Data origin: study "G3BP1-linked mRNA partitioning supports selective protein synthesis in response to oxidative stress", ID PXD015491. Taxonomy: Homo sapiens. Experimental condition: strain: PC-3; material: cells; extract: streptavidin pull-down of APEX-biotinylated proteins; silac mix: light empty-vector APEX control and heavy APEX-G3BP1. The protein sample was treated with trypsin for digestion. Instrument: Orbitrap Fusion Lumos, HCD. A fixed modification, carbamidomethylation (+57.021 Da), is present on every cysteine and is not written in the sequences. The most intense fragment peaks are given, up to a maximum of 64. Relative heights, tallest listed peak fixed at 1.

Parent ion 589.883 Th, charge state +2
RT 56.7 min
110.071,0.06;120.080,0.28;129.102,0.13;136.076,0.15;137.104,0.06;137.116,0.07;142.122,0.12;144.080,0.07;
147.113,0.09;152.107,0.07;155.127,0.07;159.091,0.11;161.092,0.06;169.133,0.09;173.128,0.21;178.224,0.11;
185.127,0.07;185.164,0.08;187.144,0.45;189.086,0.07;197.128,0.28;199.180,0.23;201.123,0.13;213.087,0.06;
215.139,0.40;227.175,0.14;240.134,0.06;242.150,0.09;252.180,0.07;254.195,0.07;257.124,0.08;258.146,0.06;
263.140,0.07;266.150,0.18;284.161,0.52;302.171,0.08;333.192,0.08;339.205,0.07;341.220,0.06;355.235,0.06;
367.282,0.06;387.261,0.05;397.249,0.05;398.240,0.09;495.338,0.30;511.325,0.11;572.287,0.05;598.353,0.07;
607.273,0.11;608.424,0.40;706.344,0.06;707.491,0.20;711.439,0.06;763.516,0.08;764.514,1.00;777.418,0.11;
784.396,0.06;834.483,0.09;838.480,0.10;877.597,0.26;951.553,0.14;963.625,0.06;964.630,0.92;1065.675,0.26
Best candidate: LTSLGVIGALVK(+8) - confident
Modifications: a heavy SILAC label on K12
Share of listed intensity explained: 63%
Backbone bonds with an ion: 10 of 11
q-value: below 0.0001
Protein: CCR4-NOT transcription complex subunit 9 (CNOT9, Q92600)
Location: 137-148
Species: Homo sapiens
Neutral mass: 1177.751 Da
Stretches of unproven order: G8-A9
Explained peaks:
y1-H2O	137.12
y1	155.13
internal TS-CO	161.09
internal SL-CO	173.13
internal AL	185.13
a2	187.14
internal TS	189.09
b2-H2O	197.13
internal SL	201.12
b2	215.14
internal SLG-H2O	240.13
internal IGA	242.15
y2	254.20
internal SLG	258.15
b3-H2O	284.16
b3	302.17
internal VIGA	341.22
internal IGAL	355.24
y3	367.28
b4-H2O	397.25
y5	495.34
y6	608.42
y7	707.49
y8	764.51
y9	877.60
y10	964.63
y11	1065.68